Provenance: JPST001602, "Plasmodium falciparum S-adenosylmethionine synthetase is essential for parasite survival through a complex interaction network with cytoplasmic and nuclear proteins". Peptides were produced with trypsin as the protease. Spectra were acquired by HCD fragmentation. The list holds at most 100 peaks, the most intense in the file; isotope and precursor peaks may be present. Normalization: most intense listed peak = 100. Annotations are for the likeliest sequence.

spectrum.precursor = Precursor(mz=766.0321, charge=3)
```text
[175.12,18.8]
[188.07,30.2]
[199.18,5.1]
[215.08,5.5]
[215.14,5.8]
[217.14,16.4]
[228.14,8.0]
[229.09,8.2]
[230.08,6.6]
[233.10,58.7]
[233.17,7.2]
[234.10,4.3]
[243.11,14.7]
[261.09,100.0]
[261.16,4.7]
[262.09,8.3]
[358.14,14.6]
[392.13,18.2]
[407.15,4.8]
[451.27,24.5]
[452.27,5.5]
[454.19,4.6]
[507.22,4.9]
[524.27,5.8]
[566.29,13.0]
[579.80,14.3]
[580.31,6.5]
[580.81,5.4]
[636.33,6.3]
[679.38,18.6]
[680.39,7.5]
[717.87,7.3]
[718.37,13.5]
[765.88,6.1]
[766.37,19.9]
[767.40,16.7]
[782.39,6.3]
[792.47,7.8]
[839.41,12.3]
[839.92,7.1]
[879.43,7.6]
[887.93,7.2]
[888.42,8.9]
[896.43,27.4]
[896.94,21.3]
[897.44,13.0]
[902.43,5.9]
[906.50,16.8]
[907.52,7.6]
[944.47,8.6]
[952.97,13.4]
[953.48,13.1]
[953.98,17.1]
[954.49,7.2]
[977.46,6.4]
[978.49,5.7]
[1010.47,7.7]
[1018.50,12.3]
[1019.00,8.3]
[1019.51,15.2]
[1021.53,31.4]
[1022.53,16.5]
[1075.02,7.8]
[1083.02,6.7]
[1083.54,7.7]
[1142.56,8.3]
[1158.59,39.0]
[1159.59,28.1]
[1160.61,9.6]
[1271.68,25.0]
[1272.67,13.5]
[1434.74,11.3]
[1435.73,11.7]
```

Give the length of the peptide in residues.
18 residues in total.

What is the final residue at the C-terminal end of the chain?
Residue: arginine (R).

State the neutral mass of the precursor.
From (m/z − 1.00728) × 3 we get 2295.074 Da.

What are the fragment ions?
175.12 = y1 +R | 451.27 = y3 +YI | 566.29 = y4 +D | 679.38 = y5 +L | 792.47 = y6 +I | 906.50 = y7 +N | 1021.53 = y8 +D | 1158.59 = y9 +H | 579.80 = y9 2+ | 1271.68 = y10 +L | 636.33 = y10 2+ | 1434.74 = y11 +Y | 717.87 = y11 2+ | 782.39 = y12 2+ +E | 839.41 = y13 2+ +N | 896.43 = y14 2+ +N | 952.97 = y15 2+ +L | 1018.50 = y16 2+ +M | 1083.02 = y17 2+ +E | 261.09 = b2 +ME | 392.13 = b3 +M | 887.93 = y14-NH3 2+ | 944.47 = y15-NH3 2+ | 233.10 = a2 | 228.14 = int. LN | 229.09 = int. NN | 358.14 = int. NNE | 407.15 = int. NEY | 234.10 = a2 isotope | 262.09 = b2 isotope | 452.27 = y3 isotope | 580.31 = y9 2+ isotope | 580.81 = y9 2+ 2nd isotope | 839.92 = y13 2+ isotope | 896.94 = y14 2+ isotope | 897.44 = y14 2+ 2nd isotope | 1019.00 = y16 2+ isotope | 1019.51 = y16 2+ 2nd isotope | 1022.53 = y8 isotope | 1159.59 = y9 isotope | 1435.73 = y11 isotope

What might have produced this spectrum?
1. MEMLNNEYLHDNILDYIR	near certain, 99%